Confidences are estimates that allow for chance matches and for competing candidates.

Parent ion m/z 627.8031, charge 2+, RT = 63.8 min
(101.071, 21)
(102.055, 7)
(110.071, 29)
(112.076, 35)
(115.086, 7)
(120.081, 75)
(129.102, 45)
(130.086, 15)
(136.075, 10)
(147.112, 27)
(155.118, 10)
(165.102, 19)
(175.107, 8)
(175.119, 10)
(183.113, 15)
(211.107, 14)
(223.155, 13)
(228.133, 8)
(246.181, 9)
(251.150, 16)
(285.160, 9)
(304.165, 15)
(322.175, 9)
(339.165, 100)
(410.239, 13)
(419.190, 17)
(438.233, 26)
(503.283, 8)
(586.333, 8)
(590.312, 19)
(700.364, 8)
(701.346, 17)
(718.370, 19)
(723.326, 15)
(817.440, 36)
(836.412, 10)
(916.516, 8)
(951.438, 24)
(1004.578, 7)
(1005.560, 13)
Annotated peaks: {"y1+": 147.112, "y6+": 723.326, "y7+": 836.412, "y8+": 951.438, "b2+": 304.165, "b3+": 419.190, "y1-H2O+": 129.102, "y1-NH3+": 130.086, "Imm-E": 102.055, "Imm-F": 120.081}
Possible identities:
* (fo)-FKDLGEENFK: long shot
* FK(fo)DLGEENFK: long shot
Localization is not certain.
Neutral mass: 1253.592 Da

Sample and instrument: This one is from Homo sapiens. Protease: trypsin. Source instrument: Q Exactive HF.